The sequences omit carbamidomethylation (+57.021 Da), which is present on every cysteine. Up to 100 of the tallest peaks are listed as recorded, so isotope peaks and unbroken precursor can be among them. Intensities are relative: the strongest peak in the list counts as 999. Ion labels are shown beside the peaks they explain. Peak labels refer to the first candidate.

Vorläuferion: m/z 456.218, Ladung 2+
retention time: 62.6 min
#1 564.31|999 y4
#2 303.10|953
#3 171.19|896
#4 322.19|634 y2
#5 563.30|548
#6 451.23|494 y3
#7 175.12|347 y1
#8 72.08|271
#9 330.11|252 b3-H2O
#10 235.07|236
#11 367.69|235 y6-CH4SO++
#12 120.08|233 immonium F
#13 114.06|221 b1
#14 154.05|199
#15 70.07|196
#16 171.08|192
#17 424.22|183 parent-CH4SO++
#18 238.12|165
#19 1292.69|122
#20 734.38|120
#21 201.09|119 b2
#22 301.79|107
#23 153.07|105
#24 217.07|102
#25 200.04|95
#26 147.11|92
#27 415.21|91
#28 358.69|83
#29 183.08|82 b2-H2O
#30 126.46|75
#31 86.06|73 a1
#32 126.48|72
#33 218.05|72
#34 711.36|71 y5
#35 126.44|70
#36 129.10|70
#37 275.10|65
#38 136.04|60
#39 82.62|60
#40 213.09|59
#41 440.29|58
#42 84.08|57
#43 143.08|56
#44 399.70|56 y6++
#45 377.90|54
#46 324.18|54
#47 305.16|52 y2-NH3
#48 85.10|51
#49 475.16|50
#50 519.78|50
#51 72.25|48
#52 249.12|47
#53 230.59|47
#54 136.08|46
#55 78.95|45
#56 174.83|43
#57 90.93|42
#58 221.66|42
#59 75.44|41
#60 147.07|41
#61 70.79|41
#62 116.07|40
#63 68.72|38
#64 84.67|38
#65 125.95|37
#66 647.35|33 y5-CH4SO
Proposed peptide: (+42.01)-ASM(+15.99)LEFR (prob. 99%)
Modifications: acetylation on the N-terminus and oxidation on M3; Elemental formula: C39H62N10O13S; Calculated mass: 910.4219 Da; Bond coverage: 6 of 6; Taxon: Sordaria macrospora; Neutral mass: 910.421 Da

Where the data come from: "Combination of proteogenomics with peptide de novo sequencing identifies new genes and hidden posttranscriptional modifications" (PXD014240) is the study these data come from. The sample analysed here came from Sordaria macrospora. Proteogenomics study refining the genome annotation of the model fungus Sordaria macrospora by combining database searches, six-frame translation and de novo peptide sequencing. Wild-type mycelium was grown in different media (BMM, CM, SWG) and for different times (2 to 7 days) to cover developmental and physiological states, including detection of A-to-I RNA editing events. Sample details: strain: R19027 (wild type); genotype: wild type; genome: PRJNA391581; material: mycelium; time: 7 days; medium: BMM liquid medium; method: trypsin digestion, pH 8. The digestion used trypsin.